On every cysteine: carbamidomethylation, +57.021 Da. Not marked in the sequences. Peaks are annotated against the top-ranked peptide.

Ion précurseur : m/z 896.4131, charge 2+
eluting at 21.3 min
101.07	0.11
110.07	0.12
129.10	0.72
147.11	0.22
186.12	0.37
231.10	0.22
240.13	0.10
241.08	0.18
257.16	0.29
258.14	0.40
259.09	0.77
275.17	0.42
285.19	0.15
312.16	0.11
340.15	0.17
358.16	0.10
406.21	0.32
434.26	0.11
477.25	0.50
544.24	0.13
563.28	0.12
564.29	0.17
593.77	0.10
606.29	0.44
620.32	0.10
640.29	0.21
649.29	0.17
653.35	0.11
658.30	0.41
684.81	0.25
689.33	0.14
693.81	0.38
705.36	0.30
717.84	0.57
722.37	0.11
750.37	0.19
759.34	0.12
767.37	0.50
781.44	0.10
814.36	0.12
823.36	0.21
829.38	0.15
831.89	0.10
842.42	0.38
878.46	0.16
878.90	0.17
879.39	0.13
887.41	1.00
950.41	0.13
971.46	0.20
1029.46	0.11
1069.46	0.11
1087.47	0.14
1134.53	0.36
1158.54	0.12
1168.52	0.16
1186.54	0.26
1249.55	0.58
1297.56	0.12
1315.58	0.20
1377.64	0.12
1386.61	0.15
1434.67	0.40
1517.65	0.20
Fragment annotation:
Imm-Q: 101.07
Imm-H: 110.07
y1-18: 129.10
y1: 147.11
internal GK: 186.12
a2: 231.10
b2-18: 241.08
y2-18: 257.16
y2-17: 258.14
b2: 259.09
y2: 275.17
internal VGK: 285.19
b3-18: 340.15
b3: 358.16
y3: 406.21
y4: 477.25
b9(2+): 544.24
b10(2+): 593.77
y5: 606.29
b6-18: 640.29
b11-18(2+): 649.29
b12-18(2+): 684.81
y11(2+): 689.33
b12(2+): 693.81
y6: 705.36
y12(2+): 717.84
b13(2+): 759.34
y13(2+): 767.37
b14-18(2+): 814.36
b14(2+): 823.36
y14(2+): 831.89
y7: 842.42
precursor-18(2+): 887.41
b8: 950.41
y8: 971.46
b9-18: 1069.46
b9: 1087.47
y9: 1134.53
a10: 1158.54
b10-18: 1168.52
b10: 1186.54
y10: 1249.55
b11-18: 1297.56
b11: 1315.58
y11: 1377.64
b12: 1386.61
y12: 1434.67
b13: 1517.65
What it could be:
1) EEVGKDYEHVEAMQK [very strong]
Modified residues: none | Chemical formula: C76H118N20O28S | Precursor error: -1.6 ppm | Backbone bonds with an ion: 14 of 14 | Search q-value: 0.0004 | Protein match: Spectrin alpha chain, non-erythrocytic 1-like (LOC116308157, A0A6P8J9G7) | Precursor neutral mass: 1790.812 Da | Cleavage: one end was not made by the enzyme | Stretches of unproven order: none

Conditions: Source organism: Actinia fragacea. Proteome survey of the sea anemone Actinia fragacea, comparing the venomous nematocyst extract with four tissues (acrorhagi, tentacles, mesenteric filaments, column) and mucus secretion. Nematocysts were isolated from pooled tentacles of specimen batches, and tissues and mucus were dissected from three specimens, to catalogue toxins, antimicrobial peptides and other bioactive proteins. Sample conditions: extract: SDT buffer protein extract, trypsin digest. The peptides result from digestion with trypsin. Spectra were recorded on Q Exactive HF using HCD fragmentation.